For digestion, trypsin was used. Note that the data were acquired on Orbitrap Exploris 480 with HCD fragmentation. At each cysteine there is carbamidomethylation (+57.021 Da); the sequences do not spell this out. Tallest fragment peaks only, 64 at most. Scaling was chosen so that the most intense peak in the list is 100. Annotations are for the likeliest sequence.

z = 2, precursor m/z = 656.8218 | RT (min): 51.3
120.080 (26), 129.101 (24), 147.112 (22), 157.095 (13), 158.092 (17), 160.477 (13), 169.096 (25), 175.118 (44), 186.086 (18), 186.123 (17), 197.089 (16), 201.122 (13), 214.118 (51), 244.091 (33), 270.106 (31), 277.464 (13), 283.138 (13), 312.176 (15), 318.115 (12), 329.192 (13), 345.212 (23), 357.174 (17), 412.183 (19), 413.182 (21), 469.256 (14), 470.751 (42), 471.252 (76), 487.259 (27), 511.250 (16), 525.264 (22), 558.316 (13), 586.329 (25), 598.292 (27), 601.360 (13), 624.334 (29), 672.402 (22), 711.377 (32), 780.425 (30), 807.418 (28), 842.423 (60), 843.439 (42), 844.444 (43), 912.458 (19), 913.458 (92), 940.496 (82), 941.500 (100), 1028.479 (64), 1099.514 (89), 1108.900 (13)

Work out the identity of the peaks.
y1 175.118 | y3 469.256 | y4 598.292 | y5 711.377 | y6 842.423 | y7 913.458 | y8 1028.479 | y9 1099.514 | b2 214.118 | y1-NH3 158.092 | b2-NH3 197.089 | a2 186.123 | imm F 120.080

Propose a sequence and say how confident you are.
VNADAMLEFFR, probability 0.99
Another precursor seems to contribute: VPANEIVGMLPGDLFVHR [z=3] - y2 312.176 | b5 511.250 | y4 558.316 | b6 624.334 | b8 780.425 | y7 843.439 | y8 940.496